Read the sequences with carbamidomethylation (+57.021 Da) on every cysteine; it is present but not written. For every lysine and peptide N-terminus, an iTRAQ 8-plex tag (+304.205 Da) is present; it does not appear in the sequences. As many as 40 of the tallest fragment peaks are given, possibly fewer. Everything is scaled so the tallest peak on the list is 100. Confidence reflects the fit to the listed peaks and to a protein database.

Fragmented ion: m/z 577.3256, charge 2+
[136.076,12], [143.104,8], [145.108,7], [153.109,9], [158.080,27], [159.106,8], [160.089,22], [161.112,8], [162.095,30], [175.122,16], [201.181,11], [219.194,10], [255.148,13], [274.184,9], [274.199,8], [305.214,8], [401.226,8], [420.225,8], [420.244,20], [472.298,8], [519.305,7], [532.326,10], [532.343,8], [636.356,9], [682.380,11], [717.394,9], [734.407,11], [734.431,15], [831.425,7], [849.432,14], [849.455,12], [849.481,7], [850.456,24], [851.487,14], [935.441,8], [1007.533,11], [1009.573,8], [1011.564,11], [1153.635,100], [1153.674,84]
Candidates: {"DVYLSPR": "95%"}
Modifications: only the fixed ones; Monoisotopic mass: 1152.6446 Da; Error: -6.9 ppm; Intensity explained: 18%; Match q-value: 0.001; Residues whose order the peaks leave open: V2-Y3, L4-P6
Peak assignments:
mz,ion
175.12,y1 +R
472.30,y4 +LSP
734.43,y6 +VY
420.24,b1 +D
682.38,b3 +VY
255.15,y2-NH3
717.39,y6-NH3
136.08,imm. Y
305.21,whole tag

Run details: This sample is of Felis catus origin. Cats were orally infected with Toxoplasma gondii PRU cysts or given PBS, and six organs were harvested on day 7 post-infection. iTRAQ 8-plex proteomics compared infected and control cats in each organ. Proteins were digested with trypsin. Spectrometer: TripleTOF 5600.